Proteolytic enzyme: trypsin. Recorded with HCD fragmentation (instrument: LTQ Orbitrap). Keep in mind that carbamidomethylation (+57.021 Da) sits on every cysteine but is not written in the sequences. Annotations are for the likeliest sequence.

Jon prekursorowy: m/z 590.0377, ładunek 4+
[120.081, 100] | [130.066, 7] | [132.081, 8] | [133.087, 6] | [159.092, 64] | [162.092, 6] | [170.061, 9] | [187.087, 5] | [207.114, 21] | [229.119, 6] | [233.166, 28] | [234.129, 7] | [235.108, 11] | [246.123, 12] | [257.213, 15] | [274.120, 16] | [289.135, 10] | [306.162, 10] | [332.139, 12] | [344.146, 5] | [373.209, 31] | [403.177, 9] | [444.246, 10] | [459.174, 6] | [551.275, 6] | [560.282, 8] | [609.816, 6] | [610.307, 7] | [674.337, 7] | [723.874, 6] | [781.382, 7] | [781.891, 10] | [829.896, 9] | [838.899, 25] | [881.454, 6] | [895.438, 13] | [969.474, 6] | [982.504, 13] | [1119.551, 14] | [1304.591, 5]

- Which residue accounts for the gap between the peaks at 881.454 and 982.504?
  Difference 101.050, in line with threonine (T) (residue mass 101.048).

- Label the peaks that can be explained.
  373.209 -> y3, 444.246 -> y4, 881.454 -> y8, 982.504 -> y9, 1119.551 -> y10, 560.282 -> y10²⁺, 609.816 -> y11²⁺, 674.337 -> y12²⁺, 723.874 -> y13²⁺, 781.382 -> y14²⁺, 838.899 -> y15²⁺, 895.438 -> y16²⁺, 235.108 -> b2, 130.066 -> y2-NH3²⁺, 551.275 -> y10-H2O²⁺, 829.896 -> y15-H2O²⁺, 403.177 -> b3-H2O, 207.114 -> a2, 229.119 -> internal ID, 246.123 -> internal SW-CO, 274.120 -> internal SW, 344.146 -> internal IDD, 459.174 -> internal DDVE, 120.081 -> F immonium, 159.092 -> W immonium

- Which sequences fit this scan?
  FSWFIDDVEVHTAQTHAPEK
Confidence: near certain

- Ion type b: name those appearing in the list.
  b2.

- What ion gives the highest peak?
  Assignment for m/z 120.081: F immonium, i.e. the immonium ion of phenylalanine.

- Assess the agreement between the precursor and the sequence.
  Calc. m/z 590.0354, error +3.9 ppm.

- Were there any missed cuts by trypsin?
  Missed sites: 0.